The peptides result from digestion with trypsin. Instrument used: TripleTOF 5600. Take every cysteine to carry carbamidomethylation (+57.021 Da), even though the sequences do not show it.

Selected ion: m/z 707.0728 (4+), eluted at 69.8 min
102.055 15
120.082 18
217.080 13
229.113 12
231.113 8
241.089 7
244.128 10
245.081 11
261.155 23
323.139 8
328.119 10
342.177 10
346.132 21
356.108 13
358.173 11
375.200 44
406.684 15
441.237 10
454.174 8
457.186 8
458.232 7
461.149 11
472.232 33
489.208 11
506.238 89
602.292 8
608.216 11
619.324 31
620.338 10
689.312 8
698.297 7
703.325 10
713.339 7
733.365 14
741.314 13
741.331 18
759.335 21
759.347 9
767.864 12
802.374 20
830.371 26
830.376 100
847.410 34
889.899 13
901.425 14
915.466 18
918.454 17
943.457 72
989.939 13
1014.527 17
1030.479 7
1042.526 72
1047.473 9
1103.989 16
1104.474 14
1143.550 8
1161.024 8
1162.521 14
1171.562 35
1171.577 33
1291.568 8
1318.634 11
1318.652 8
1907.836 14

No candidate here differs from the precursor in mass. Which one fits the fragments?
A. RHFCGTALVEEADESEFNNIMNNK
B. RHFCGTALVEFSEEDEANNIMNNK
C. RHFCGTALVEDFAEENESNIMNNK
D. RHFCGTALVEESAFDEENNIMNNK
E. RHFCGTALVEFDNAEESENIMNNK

B, RHFCGTALVEFSEEDEANNIMNNK.

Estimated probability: 99%
Matched peaks: immonium E 102.055, immonium F 120.082, y_2-17 244.128, y_2 261.155, int(NNI) 342.177, y_3-17 358.173, y_3 375.200, b_7-18(2+) 406.684, b_3 441.237, int(SEED) 461.149, b_8(2+) 472.232, y_4-17 489.208, y_4 506.238, y_5-17 602.292, y_5 619.324, b_18(3+) 698.297, b_12(2+) 703.325, y_6 733.365, b_6-18 741.331, b_6 759.335, b_13-17(2+) 759.347, b_13(2+) 767.864, a_7 802.374, b_7 830.371, y_7-17 830.376, y_7 847.410, b_15(2+) 889.899, y_8-17 901.425, a_8 915.466, y_8 918.454, b_8 943.457, b_17(2+) 989.939, a_9 1014.527, y_9-17 1030.479, b_9 1042.526, y_9 1047.473, b_19(2+) 1103.989, y_20-17(2+) 1104.474, y_10 1162.521, b_10 1171.562, y_11 1291.568, b_11 1318.634, b_16 1907.836